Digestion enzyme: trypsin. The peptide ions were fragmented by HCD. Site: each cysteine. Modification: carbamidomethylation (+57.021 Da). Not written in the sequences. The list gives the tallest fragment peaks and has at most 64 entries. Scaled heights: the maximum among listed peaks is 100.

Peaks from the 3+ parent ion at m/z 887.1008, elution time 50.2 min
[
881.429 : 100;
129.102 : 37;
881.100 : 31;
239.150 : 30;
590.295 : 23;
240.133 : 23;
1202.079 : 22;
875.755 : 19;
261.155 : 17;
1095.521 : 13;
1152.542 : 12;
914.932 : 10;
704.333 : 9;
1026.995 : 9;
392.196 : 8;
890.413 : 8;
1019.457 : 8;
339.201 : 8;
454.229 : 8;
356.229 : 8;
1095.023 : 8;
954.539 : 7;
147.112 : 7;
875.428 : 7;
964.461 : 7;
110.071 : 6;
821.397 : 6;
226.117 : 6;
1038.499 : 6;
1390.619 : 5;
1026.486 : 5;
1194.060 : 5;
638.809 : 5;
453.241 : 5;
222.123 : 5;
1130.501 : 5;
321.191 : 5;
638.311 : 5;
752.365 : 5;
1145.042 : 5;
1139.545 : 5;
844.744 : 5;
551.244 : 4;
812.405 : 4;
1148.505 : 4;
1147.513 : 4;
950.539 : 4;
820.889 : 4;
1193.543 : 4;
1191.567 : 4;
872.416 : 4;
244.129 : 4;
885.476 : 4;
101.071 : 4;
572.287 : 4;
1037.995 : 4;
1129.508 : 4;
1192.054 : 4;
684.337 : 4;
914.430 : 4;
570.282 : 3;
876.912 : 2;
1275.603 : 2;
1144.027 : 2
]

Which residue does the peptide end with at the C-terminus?
Lysine, K.

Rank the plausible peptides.
QKVDNFVSTHLDKQEWNPTMNK (confident)

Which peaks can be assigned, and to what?
a1 = 101.07; Imm-H = 110.07; y1-H2O = 129.10; y1 = 147.11; b2-H2O = 239.15; b2-NH3 = 240.13; y2-NH3 = 244.13; y2 = 261.16; b3-NH3 = 339.20; b3 = 356.23; y3 = 392.20; b4-H2O = 453.24; b4-NH3 = 454.23; b10-NH3²⁺ = 570.28; y5-H2O = 572.29; y5 = 590.30; y10²⁺ = 638.31; y10²⁺ iso1 = 638.81; b12-NH3²⁺ = 684.34; y6 = 704.33; y12²⁺ = 752.37; b14-NH3²⁺ = 812.41; y13²⁺ = 820.89; y13²⁺ iso1 = 821.40; y7-H2O = 872.42; precursor-H2O³⁺ = 881.10; precursor-NH3³⁺ = 881.43; y7 = 890.41; y15²⁺ = 914.93; y16²⁺ = 964.46; y8 = 1019.46; b17-H2O²⁺ = 1026.49; b17-NH3²⁺ = 1027.00; y17²⁺ = 1038.00; y17²⁺ iso1 = 1038.50; y18²⁺ = 1095.02; y18²⁺ iso1 = 1095.52; y9-H2O = 1129.51; y9-NH3 = 1130.50; b10-NH3 = 1139.55; y19-NH3²⁺ = 1144.03; y9 = 1147.51; y19²⁺ = 1152.54; b20-NH3²⁺ = 1191.57; y20-NH3²⁺ = 1193.54; y20²⁺ = 1202.08; y10 = 1275.60; y11 = 1390.62

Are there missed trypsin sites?
The sequence shows 2: after K2 and K13.

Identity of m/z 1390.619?
m/z 1390.619 is labelled y11, which refers to the last 11 residues (DKQEWNPTMNK), charge 1+.

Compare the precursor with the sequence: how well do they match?
Computed m/z 887.1026, giving -2.1 ppm error.